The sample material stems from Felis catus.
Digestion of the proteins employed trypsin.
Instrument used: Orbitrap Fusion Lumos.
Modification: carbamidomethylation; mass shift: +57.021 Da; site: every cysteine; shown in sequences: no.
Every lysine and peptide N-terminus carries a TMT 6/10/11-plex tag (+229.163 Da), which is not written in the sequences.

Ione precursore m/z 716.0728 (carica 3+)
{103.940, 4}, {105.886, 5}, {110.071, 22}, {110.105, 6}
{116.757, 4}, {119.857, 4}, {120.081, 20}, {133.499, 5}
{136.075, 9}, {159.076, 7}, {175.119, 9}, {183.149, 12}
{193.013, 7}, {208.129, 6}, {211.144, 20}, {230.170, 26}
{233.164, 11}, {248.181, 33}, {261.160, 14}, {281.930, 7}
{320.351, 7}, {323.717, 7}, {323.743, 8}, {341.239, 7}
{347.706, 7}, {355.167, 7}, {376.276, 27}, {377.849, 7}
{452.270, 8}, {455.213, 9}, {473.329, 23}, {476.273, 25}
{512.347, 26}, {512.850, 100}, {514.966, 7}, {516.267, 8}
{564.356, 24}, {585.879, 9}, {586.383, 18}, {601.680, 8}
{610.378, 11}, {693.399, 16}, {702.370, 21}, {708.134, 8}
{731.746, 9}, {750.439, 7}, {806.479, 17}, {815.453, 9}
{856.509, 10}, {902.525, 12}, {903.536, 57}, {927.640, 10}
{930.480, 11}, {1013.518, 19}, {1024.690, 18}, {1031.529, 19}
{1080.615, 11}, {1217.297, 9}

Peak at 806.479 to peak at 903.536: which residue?
For a gap of 97.057, the match is proline (P), with residue mass 97.053.

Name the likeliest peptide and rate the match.
M(+15.99)VPELDTIVPLESTK
Certainty: 99%

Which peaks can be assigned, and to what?
ion	m/z
y6	903.536
y1	376.276
cleaved tag	230.170
b2	476.273
y3	564.356
b4	702.370
b7	1031.529
b7-H2O	1013.518
y5	806.479
y4	693.399
b8-CH4SO	1080.615
b6	930.480
internal-PELD	455.213
b5	815.453
y6 2+	452.270

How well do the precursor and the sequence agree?
m/z calculated: 716.0742. Resulting error: -2.0 ppm.

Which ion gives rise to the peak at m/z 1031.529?
m/z 1031.529 corresponds to b7, i.e. the first 7 residues (MVPELDT), charge 1+.